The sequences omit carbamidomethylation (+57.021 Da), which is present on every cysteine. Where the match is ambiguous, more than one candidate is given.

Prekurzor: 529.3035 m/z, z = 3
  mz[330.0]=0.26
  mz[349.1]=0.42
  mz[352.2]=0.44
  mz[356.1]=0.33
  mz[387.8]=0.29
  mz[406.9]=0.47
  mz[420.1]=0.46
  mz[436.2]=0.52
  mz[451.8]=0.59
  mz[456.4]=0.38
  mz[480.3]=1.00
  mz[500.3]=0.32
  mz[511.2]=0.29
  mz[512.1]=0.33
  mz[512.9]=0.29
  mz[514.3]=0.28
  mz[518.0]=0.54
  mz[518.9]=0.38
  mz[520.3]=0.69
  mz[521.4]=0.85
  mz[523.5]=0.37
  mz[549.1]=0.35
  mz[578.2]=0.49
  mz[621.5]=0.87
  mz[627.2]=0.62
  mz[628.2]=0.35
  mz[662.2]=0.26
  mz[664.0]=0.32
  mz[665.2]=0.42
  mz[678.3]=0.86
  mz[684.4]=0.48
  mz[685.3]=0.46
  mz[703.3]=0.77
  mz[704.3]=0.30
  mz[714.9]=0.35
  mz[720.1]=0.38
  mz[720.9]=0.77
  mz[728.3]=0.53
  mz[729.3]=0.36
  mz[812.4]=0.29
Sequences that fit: {"VTAELLFGANNPVLK": 0.90}
Modified residues: none
Formula: C73H120N18O21
Theoretical neutral mass: 1584.8875 Da
Precursor error: +0.7 ppm
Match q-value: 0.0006
Neutral mass: 1584.889 Da
Order not fixed by the main ion series: V1-L5, G8-A9, P12-V13
Peak labels:
  mz[330.0]=0.26 "?"
  mz[349.1]=0.42 "?"
  mz[352.2]=0.44 "?"
  mz[356.1]=0.33 "?"
  mz[387.8]=0.29 "b7++"
  mz[406.9]=0.47 "y8++"
  mz[420.1]=0.46 "?"
  mz[436.2]=0.52 "?"
  mz[451.8]=0.59 "b9++"
  mz[456.4]=0.38 "y4"
  mz[480.3]=1.00 "y9++"
  mz[500.3]=0.32 "?"
  mz[511.2]=0.29 "?"
  mz[512.1]=0.33 "?"
  mz[512.9]=0.29 "?"
  mz[514.3]=0.28 "b5"
  mz[518.0]=0.54 "?"
  mz[518.9]=0.38 "?"
  mz[520.3]=0.69 "?"
  mz[521.4]=0.85 "?"
  mz[523.5]=0.37 "precursor-H2O+++"
  mz[549.1]=0.35 "?"
  mz[578.2]=0.49 "?"
  mz[621.5]=0.87 "?"
  mz[627.2]=0.62 "b6"
  mz[628.2]=0.35 "?"
  mz[662.2]=0.26 "?"
  mz[664.0]=0.32 "b13++"
  mz[665.2]=0.42 "?"
  mz[678.3]=0.86 "?"
  mz[684.4]=0.48 "y6"
  mz[685.3]=0.46 "?"
  mz[703.3]=0.77 "?"
  mz[704.3]=0.30 "?"
  mz[714.9]=0.35 "?"
  mz[720.1]=0.38 "?"
  mz[720.9]=0.77 "b14++"
  mz[728.3]=0.53 "?"
  mz[729.3]=0.36 "?"
  mz[812.4]=0.29 "y8"

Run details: Enzyme: trypsin. Ions fragmented via CID. The fragment scans are low resolution (about ±0.5 m/z).